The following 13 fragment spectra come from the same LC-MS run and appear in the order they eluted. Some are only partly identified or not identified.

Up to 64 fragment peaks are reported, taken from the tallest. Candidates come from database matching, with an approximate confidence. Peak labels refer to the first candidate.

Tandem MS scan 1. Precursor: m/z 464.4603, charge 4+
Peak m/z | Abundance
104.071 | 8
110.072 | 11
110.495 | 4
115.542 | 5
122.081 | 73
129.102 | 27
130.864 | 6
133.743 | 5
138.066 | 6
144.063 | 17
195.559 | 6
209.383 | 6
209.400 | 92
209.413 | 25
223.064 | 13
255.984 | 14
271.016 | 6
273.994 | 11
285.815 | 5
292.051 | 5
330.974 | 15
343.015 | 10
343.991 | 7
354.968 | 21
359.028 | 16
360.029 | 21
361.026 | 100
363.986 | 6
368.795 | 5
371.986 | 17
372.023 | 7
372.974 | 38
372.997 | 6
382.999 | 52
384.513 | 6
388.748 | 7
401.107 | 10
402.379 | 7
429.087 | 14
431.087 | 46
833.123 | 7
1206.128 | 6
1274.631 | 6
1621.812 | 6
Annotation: no assignments
Rank 1: not identified

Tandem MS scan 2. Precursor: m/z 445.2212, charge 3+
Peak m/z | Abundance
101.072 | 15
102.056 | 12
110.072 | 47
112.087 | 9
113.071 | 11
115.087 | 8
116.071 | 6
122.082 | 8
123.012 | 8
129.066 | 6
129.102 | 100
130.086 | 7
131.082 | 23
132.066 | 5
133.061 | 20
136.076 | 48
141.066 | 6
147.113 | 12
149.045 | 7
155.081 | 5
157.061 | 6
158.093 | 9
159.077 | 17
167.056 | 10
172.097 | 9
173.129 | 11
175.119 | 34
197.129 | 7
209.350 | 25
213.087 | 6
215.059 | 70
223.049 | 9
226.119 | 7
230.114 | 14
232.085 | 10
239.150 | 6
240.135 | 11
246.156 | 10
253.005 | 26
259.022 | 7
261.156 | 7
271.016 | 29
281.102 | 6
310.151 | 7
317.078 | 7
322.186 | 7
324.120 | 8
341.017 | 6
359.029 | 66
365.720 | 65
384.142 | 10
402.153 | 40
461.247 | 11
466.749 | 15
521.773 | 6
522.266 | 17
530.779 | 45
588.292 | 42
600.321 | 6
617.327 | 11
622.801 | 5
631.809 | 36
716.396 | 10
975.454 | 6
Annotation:
m/z 175.119: y1 +R
m/z 461.247: y4 +GQT
m/z 365.720: y6^2 +LR
m/z 466.749: y8^2 +SD
m/z 530.779: y9^2 +Q
m/z 588.292: y10^2 +D
m/z 631.809: y11^2 +S
m/z 159.077: b2 +AS
m/z 158.093: y1-17
m/z 600.321: y5-17
m/z 521.773: y9-18^2
m/z 522.266: y9-17^2
m/z 622.801: y11-18^2
m/z 141.066: b2-18
m/z 131.082: a2
m/z 101.072: imm Q
m/z 112.087: imm R-17
Rank 1: ASDQSDLRGQTR
Match confidence: 0.99
Not ruled out: none close
Backbone bonds with an ion: 7 of 11
Source protein: RRM domain-containing protein (BOX15_Mlig020973g1, A0A267H4K0)

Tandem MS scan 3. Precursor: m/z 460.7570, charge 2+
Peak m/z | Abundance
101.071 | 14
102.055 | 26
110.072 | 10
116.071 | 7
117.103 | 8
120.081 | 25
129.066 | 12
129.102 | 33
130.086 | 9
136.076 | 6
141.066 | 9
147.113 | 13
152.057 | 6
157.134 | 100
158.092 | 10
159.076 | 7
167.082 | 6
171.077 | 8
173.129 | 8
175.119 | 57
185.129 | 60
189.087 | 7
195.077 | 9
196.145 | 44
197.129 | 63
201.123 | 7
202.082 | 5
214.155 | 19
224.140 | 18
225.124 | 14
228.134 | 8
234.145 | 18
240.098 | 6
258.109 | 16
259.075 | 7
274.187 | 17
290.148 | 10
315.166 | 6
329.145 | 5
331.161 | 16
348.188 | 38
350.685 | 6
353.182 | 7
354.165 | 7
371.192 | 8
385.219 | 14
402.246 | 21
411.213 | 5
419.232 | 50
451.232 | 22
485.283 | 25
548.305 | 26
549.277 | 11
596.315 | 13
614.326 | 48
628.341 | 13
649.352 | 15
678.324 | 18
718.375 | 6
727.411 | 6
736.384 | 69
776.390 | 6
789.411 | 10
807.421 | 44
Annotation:
m/z 147.113: y1 +K
m/z 234.145: y2 +S
m/z 348.188: y3 +N
m/z 548.305: y5 +SL
m/z 649.352: y6 +T
m/z 736.384: y7 +S
m/z 807.421: y8 +A
m/z 185.129: b2 +IA
m/z 129.102: y1-18
m/z 130.086: y1-17
m/z 331.161: y3-17
m/z 718.375: y7-18
m/z 789.411: y8-18
m/z 157.134: a2
m/z 315.166: internal SLN
Rank 1: IASTSLNSK
Match confidence: 0.99
Not ruled out: none close
Backbone bonds with an ion: 7 of 8

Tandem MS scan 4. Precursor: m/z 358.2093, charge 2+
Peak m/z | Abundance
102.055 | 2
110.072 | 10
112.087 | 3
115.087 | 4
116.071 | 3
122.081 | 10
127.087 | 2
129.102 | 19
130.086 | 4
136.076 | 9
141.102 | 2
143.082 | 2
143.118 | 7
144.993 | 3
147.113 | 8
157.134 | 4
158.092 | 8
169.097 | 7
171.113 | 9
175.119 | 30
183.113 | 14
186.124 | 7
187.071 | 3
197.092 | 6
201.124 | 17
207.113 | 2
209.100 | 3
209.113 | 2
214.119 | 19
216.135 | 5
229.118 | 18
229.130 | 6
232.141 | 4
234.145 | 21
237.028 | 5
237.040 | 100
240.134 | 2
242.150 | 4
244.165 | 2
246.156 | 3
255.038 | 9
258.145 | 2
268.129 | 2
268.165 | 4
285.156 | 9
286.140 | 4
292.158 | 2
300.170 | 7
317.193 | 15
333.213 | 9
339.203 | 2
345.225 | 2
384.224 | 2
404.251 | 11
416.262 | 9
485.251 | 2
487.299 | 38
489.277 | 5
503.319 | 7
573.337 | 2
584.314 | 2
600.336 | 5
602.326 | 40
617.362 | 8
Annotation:
m/z 175.119: y1 +R
m/z 246.156: y2 +A
m/z 317.193: y3 +A
m/z 416.262: y4 +V
m/z 487.299: y5 +A
m/z 602.326: y6 +D
m/z 229.118: b2 +ID
m/z 158.092: y1-17
m/z 229.130: y2-17
m/z 300.170: y3-17
m/z 584.314: y6-18
m/z 201.124: a2
m/z 242.150: internal AVA
m/z 286.140: internal DAV
m/z 112.087: imm R-17
Rank 1: IDAVAAR
Match confidence: 0.95
Not ruled out: none close
Backbone bonds with an ion: 6 of 6

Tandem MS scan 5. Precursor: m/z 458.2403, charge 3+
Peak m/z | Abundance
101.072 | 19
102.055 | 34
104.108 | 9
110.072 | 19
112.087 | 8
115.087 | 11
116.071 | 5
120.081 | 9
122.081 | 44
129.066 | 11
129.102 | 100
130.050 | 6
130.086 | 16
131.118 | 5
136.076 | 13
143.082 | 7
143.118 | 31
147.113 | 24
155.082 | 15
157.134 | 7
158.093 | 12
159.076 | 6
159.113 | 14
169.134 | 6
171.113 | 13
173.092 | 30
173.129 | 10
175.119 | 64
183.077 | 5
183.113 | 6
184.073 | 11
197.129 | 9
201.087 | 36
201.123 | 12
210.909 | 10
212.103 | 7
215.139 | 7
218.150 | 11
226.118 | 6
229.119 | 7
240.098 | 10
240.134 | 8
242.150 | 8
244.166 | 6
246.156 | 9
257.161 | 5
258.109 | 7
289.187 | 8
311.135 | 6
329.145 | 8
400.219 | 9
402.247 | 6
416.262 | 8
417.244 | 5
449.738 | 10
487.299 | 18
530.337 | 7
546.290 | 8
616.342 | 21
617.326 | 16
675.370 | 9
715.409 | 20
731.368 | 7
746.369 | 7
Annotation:
m/z 147.113: y1 +K
m/z 218.150: y2 +A
m/z 289.187: y3 +A
m/z 417.244: y4 +Q
m/z 546.290: y5 +E
m/z 617.326: y6 +A
m/z 746.369: y7 +E
m/z 171.113: b2 +GL
m/z 129.102: y1-18
m/z 130.086: y1-17
m/z 201.123: y2-17
m/z 400.219: y4-17
m/z 143.118: a2
m/z 101.072: imm Q
m/z 102.055: imm E
Rank 1: GLKQEAEAEQAAK
Match confidence: 0.99
Not ruled out: none close
Backbone bonds with an ion: 8 of 12

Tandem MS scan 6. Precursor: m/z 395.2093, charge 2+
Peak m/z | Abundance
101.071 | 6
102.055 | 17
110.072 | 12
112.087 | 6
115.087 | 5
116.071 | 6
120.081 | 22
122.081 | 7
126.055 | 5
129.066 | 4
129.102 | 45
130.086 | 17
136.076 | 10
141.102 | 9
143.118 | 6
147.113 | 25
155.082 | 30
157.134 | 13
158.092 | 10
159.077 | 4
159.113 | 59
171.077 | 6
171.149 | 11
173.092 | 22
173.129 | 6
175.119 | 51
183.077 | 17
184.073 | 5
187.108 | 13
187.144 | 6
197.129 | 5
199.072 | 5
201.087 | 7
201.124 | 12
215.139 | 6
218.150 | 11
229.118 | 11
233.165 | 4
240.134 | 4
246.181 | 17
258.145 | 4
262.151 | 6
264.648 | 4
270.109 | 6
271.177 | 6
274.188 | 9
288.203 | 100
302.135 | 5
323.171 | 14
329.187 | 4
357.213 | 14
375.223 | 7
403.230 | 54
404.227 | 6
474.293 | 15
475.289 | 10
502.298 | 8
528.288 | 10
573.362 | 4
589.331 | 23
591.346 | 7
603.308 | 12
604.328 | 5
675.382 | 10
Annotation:
m/z 175.119: y1 +R
m/z 288.203: y2 +I
m/z 403.230: y3 +D
m/z 502.298: y4 +V
m/z 589.331: y5 +S
m/z 201.087: b2 +EA
m/z 158.092: y1-17
m/z 271.177: y2-17
m/z 183.077: b2-18
m/z 270.109: b3-18
m/z 102.055: a1
m/z 173.092: a2
m/z 240.134: internal ASV-18
m/z 258.145: internal ASV
m/z 302.135: internal SVD
m/z 112.087: imm R-17
Rank 1: EASVDIR
Match confidence: 0.85
Not ruled out: none close
Backbone bonds with an ion: 5 of 6

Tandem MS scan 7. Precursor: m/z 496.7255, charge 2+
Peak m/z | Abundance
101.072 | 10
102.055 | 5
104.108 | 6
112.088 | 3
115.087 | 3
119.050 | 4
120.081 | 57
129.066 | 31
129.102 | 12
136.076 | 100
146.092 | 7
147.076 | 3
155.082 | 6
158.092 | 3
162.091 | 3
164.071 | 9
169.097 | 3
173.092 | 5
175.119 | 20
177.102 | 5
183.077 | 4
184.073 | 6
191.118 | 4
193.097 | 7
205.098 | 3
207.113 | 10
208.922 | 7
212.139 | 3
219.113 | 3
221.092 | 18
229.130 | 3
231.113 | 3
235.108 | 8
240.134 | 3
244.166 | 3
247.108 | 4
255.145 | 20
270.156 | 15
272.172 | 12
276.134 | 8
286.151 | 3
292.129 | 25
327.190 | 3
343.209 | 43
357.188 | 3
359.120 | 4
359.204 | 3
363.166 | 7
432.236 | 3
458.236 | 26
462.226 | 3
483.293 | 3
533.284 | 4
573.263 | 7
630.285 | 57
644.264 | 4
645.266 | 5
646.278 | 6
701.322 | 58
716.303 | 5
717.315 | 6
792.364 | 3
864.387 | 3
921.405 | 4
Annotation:
m/z 175.119: y1 +R
m/z 432.236: y3 +WA
m/z 533.284: y4 +T
m/z 792.364: y7 +GSD
m/z 158.092: y1-17
m/z 229.130: y2-17
m/z 183.077: b2-18
m/z 102.055: a1
m/z 173.092: a2
m/z 112.088: imm R-17
Rank 1: EAGSDTWAR
Match confidence: 0.75
Not ruled out: none close

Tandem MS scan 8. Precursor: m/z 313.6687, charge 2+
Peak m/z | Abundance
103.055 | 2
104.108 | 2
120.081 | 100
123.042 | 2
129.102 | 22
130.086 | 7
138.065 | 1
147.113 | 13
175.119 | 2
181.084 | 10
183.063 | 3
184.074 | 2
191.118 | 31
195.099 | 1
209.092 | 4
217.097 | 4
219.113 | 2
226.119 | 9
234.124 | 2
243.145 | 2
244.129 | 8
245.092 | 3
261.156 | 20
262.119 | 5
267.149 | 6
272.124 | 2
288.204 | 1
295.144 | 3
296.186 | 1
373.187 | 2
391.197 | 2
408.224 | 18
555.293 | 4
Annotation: no assignments
Rank 1: no confident match

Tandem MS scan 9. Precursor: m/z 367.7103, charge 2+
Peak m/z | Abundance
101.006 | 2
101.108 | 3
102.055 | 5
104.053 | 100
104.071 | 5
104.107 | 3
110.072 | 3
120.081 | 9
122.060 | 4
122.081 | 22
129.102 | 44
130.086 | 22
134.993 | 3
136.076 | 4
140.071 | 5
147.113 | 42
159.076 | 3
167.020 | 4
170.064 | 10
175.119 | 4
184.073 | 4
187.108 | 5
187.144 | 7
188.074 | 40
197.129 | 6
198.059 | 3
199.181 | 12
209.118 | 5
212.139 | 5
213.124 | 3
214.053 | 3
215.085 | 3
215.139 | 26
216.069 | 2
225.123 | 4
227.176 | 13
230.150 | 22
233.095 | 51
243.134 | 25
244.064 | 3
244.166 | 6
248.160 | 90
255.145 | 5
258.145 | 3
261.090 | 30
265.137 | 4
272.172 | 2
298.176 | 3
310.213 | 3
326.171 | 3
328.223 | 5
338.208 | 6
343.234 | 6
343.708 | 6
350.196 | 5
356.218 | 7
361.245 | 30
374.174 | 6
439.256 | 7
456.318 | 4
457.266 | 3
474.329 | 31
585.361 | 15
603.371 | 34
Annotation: no assignments
Rank 1: unassigned

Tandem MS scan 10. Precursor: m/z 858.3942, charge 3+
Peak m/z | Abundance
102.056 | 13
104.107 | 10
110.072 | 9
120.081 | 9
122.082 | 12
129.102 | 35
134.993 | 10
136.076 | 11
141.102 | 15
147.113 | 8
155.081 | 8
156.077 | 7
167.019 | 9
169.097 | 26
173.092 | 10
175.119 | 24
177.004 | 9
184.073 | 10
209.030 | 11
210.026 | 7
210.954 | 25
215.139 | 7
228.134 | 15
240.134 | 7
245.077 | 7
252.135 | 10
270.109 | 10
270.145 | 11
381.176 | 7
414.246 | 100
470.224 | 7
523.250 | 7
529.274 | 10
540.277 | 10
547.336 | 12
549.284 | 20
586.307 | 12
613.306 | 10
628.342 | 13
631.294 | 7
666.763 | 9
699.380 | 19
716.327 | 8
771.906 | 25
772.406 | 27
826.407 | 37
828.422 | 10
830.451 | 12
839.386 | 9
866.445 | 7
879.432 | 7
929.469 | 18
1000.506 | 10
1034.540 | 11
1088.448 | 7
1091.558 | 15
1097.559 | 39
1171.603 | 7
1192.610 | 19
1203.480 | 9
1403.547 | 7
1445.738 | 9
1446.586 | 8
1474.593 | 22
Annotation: no assignments
Rank 1: none found

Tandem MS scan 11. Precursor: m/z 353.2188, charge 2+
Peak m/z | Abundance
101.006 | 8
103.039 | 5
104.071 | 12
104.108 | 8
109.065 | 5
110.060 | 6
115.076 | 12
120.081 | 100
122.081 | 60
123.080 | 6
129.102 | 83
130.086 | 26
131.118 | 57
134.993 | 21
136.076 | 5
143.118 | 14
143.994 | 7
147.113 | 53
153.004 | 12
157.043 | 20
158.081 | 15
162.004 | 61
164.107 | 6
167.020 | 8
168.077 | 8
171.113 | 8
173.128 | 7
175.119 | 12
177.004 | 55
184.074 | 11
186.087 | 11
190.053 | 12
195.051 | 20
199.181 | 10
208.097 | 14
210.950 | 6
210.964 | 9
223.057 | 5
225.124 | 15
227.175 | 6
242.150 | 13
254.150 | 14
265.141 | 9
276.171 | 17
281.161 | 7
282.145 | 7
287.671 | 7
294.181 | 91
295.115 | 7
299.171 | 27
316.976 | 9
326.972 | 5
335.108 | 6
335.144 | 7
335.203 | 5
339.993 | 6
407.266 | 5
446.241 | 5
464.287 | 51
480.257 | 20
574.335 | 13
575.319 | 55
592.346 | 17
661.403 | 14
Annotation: no assignments
Rank 1: unassigned

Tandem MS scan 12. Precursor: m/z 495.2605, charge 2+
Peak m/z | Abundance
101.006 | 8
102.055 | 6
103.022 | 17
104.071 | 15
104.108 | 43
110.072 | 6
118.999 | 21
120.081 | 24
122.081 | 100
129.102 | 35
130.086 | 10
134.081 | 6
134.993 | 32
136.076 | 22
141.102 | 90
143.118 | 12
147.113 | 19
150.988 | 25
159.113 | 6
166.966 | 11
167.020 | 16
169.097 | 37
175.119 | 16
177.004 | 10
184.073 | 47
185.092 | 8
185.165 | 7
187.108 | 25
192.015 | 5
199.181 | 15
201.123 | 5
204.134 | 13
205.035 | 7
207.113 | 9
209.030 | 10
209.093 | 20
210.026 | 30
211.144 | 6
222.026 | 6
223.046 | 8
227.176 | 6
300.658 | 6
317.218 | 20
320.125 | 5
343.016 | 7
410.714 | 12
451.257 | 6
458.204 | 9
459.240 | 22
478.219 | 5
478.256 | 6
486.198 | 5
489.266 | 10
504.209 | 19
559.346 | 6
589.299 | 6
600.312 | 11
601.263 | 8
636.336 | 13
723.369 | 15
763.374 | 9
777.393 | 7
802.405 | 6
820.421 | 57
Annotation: no assignments
Rank 1: unknown

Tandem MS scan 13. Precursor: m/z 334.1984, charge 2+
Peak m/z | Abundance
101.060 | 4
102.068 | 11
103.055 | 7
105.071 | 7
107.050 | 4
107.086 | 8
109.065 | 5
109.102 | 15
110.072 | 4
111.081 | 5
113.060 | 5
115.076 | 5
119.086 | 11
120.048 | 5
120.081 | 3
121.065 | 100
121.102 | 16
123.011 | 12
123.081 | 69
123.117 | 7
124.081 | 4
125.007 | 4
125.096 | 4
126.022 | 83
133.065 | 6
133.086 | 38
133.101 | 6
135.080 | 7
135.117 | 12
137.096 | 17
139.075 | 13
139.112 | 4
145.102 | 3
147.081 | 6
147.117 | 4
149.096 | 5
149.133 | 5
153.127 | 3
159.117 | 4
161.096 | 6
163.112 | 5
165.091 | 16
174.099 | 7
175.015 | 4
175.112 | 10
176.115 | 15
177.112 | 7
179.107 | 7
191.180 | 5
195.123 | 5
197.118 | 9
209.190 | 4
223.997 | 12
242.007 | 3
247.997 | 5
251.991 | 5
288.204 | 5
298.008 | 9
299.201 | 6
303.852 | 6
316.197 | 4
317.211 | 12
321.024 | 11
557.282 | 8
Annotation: no assignments
Rank 1: unassigned

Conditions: Sample source (organism): Macrostomum lignano. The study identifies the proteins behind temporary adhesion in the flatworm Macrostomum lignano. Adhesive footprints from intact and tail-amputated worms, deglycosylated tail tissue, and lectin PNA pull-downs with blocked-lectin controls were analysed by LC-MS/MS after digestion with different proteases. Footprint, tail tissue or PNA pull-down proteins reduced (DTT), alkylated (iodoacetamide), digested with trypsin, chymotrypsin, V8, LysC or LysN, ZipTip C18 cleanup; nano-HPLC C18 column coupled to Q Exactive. Experimental condition: strain: DV1. Proteins were digested with trypsin. Fragmentation: HCD; instrument: Q Exactive.